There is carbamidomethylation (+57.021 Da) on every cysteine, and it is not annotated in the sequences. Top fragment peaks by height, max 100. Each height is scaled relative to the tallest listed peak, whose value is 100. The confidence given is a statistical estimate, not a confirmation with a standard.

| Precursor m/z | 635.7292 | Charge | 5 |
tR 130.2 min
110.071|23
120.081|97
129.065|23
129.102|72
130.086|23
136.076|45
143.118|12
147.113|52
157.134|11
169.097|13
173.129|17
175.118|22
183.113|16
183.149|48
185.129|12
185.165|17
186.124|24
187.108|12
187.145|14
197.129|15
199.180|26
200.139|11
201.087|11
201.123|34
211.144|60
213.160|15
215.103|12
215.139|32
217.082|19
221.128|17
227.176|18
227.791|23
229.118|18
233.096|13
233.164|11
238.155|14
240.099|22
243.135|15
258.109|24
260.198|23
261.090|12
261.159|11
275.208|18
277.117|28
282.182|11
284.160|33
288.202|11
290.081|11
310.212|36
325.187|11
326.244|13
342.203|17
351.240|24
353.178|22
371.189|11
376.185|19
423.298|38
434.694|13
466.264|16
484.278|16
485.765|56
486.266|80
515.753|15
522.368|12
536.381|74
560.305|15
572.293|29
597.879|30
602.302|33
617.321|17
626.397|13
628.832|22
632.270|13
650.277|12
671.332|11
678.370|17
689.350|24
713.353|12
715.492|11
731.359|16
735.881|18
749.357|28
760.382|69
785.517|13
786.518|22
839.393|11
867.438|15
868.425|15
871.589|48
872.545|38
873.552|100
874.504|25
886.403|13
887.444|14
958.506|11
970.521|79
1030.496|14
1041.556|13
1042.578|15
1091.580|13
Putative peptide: EQILEEFSKVTEGLTDVILYHQPDDKK
Assignment confidence: 0.90
Monoisotopic mass: 3173.6132 Da
Error: -1.1 ppm
Matched intensity: 25%
Cleavages seen: 11 of 26
Organism: Mus musculus
Measured neutral mass: 3173.610 Da
Peaks accounted for: 120.081 (imm(F)), 129.102 (y1-H2O), 147.113 (y1), 136.076 (imm(Y)), 572.293 (y9++), 258.109 (b2), 110.071 (imm(H)), 130.086 (y1-NH3), 240.099 (b2-H2O), 353.178 (b3-H2O), 628.832 (y10++), 275.208 (y2), 735.881 (y12++), 678.370 (y11++), 466.264 (b4-H2O), 484.278 (b4), 515.753 (y8++), 867.438 (y7), 1030.496 (y8), 326.244 (int VIL), 1091.580 (y19-NH3++), 187.108 (y3-NH3++), 713.353 (y6-NH3), 371.189 (b3)
Looks chimeric with: EMIFEVLAPLAENDAIK/3 at m/z 635.00, with 260.198 (y2), 261.090 (b2), 560.305 (y5), 689.350 (y6), 749.357 (b6), 760.382 (y7), 970.521 (y9), 1041.556 (y10)

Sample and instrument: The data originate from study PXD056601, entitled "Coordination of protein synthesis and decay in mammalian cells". Species sampled: Mus musculus. The digestion used trypsin. MS instrument: Orbitrap Exploris 480 | fragmentation: HCD.